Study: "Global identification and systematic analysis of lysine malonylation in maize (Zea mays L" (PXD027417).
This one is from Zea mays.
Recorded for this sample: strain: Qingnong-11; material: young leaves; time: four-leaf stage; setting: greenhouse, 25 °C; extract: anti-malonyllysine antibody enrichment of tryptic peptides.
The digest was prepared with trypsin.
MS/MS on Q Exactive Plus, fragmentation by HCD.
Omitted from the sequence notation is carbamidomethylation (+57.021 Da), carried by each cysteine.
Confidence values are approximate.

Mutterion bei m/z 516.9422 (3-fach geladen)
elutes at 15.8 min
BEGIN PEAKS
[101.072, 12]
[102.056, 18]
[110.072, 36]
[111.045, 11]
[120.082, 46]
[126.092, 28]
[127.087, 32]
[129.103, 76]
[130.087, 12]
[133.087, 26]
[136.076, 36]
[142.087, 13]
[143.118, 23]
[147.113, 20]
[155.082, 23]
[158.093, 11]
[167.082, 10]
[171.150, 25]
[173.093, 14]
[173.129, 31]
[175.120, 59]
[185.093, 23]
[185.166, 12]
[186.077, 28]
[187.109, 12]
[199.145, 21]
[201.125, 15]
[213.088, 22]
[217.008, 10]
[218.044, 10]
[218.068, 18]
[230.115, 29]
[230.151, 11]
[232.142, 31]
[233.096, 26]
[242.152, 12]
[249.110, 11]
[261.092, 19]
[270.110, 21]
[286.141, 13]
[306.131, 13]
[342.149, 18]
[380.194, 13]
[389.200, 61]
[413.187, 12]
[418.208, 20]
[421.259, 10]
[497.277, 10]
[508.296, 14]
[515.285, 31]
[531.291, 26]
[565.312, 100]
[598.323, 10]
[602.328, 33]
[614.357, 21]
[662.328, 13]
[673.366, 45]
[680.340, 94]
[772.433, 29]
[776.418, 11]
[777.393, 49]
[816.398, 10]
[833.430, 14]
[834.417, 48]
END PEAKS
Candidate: TKAVDVTGPDGSFVR
Estimated confidence: very high, 99%
Calculated mass: 1547.7944 Da; Precursor error: +6.7 ppm; Share of listed intensity explained: 39%; Observed mass: 1547.805 Da; Order not fixed by the main ion series: T1-K2, A3-D5, F13-V14
Matched peaks:
imm. F	120.082
y(1)-NH3	158.093
y(1)	175.120
b(2)	230.151
int GPD	270.110
int AVD	286.141
y(7)-H2O++	380.194
y(7)++	389.200
y(3)	421.259
b(5)-H2O	497.277
y(4)	508.296
b(5)	515.285
y(5)	565.312
b(6)	614.357
y(6)-H2O	662.328
y(6)	680.340
y(7)	777.393
y(8)-H2O	816.398
y(8)	834.417